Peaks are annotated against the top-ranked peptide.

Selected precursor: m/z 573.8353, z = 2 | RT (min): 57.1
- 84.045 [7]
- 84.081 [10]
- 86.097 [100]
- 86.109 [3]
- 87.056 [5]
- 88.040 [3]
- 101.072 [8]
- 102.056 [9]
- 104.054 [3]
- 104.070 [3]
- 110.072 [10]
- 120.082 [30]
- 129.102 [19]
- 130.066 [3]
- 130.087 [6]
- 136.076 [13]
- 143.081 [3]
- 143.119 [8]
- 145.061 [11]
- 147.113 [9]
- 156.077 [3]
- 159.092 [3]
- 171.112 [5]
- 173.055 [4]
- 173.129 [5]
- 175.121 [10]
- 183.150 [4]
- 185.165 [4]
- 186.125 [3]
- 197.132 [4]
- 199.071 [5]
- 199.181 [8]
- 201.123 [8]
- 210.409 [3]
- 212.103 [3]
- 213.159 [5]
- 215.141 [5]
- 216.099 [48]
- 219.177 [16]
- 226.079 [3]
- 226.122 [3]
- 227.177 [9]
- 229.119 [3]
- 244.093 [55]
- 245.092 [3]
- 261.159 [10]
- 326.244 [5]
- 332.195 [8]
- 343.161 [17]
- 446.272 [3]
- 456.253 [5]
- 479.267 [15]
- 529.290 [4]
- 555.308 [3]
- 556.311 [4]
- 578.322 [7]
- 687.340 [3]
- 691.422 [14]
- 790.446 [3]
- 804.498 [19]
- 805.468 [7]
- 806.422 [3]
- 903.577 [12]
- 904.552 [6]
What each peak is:
mz,ion
147.113,y1
261.159,y2
332.195,y3
479.267,y4
578.322,y5
691.422,y6
804.498,y7
903.577,y8
173.055,b1
244.093,b2
343.161,b3
456.253,b4
129.102,y1-H2O
130.087,y1-NH3
226.079,b2-H2O
145.061,a1
216.099,a2
143.119,int(AV-CO)
171.112,int(AV)
185.165,int(VL-CO)
199.181,int(LL-CO)
213.159,int(VL)
227.177,int(LL)
326.244,int(VLL)
84.081,Imm-K-NH3
86.097,Imm-L/I
87.056,Imm-N
88.040,Imm-D
120.082,Imm-F
Candidate peptides:
1. (cam)-DAVLLVFANK, leaning
2. D(cam)AVLLVFANK, doubtful
Positional isomers that this scan does not fully resolve.
Measured neutral mass: 1145.656 Da

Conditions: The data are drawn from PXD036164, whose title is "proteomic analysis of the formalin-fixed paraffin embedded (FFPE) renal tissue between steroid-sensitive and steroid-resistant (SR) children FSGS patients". The sample was prepared from Homo sapiens. Conditions of this sample: material: kidney biopsy, formalin-fixed paraffin-embedded; clinical group: focal segmental glomerulosclerosis (children). The proteins had been digested by trypsin. Tandem mass spectra were obtained on Q Exactive HF by means of HCD fragmentation.